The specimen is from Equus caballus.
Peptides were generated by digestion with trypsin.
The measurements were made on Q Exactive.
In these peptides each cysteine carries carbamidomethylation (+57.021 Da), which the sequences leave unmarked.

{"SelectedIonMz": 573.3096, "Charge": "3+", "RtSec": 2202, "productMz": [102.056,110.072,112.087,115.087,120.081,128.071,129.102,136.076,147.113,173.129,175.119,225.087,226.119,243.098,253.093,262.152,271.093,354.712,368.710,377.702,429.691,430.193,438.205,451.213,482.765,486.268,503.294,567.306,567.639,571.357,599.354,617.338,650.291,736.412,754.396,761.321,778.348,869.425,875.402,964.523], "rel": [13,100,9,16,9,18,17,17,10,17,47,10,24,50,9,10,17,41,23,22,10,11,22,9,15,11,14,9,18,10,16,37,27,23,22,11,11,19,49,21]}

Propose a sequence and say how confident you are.
SLRELHLDHNQISR
Conf.: firm

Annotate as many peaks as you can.
- immonium H, 110.072
- y(1), 175.119
- y(5), 617.338
- b(6), 736.412
- b(6)^2, 368.710
- y(6)^2, 377.702
- y(6), 754.396
- b(8), 964.523
- y(7), 869.425
- precursor-17^3, 567.639
- a(2), 173.129
- b(5), 599.354
- b(8)^2, 482.765
- y(4), 503.294
- immonium E, 102.056
- b(4), 486.268
- a(5), 571.357
- y(2), 262.152
- precursor-18^3, 567.306
- immonium R-17, 112.087
- int. DH, 253.093